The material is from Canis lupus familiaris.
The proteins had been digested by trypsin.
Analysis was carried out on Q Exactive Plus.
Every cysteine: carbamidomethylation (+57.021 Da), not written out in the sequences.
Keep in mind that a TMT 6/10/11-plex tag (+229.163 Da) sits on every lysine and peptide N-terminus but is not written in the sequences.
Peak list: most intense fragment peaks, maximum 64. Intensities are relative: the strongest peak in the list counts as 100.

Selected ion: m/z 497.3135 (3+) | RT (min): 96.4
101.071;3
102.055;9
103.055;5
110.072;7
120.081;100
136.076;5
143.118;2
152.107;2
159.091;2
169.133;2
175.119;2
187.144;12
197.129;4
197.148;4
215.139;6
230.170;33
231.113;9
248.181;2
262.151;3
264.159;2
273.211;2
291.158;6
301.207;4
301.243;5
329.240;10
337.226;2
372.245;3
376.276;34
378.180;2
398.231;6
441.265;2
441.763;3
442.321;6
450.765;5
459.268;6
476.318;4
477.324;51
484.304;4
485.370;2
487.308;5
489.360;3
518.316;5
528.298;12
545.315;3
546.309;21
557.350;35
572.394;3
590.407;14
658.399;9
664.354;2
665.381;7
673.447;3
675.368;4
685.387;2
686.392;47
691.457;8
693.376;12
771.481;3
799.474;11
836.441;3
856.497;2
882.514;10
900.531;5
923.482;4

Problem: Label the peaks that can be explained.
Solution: y1 (376.276), y2 (477.324), y3 (590.407), y4 (691.457), b1 (329.240), b2 (442.321), b3 (557.350), b4 (686.392), b5 (799.474), b6 (900.531), y3-18 (572.394), y4-18 (673.447), y4-18^2+ (337.226), b6-18 (882.514), a1 (301.243), a4 (658.399), a5 (771.481), internal-LT-28 (187.144), internal-LT-18 (197.129), internal-LT (215.139), E immonium (102.055), cleaved tag (230.170)

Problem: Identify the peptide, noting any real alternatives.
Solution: VLDELTLTK, probability 0.99

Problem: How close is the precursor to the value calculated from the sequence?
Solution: From the calculated m/z, 497.3129, an error of +1.2 ppm follows.

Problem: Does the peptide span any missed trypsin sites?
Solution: Missed sites: 0.

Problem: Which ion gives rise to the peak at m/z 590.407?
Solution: The ion observed at m/z 590.407 is y3. It represents the last 3 residues (LTK), charge 1+.